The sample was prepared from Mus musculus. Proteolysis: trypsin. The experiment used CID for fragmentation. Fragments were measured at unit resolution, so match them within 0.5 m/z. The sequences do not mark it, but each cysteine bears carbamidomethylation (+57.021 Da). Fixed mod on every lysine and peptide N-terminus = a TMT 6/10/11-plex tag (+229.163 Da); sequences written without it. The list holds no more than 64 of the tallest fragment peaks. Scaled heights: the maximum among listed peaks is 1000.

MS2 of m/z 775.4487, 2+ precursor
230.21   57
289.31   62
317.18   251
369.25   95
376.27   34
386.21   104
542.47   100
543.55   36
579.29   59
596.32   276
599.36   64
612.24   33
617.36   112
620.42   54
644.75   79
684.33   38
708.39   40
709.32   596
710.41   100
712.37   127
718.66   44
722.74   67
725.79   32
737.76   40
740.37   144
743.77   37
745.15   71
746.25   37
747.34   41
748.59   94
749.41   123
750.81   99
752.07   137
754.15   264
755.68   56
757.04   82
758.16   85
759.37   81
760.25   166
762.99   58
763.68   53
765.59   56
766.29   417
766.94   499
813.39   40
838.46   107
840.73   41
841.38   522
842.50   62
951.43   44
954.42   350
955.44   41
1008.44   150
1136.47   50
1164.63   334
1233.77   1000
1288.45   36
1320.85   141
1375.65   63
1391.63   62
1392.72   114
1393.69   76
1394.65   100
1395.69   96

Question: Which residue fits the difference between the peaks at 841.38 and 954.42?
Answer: Measured gap 113.04 versus residue mass 113.08: a match to leucine or isoleucine (L/I).

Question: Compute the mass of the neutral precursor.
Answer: 1548.883 Da, i.e. (m/z − 1.00728) × 2.

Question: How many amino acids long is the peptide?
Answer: Its length is 12 residues.

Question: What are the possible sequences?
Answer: SPQGLELPLPNR [0.99]

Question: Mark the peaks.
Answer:
596.32  y5
709.32  y6
838.46  y7
951.43  y8
1008.44  y9
1233.77  y11
617.36  y11++
317.18  b1
542.47  b3
599.36  b4
712.37  b5
841.38  b6
954.42  b7
1164.63  b9
1375.65  b11
369.25  y3-NH3
579.29  y5-NH3
684.33  a5
813.39  a6
386.21  y3 or a2
766.29  precursor-H2O++
543.55  b3 isotope
710.41  y6 isotope
842.50  b6 isotope
955.44  b7 isotope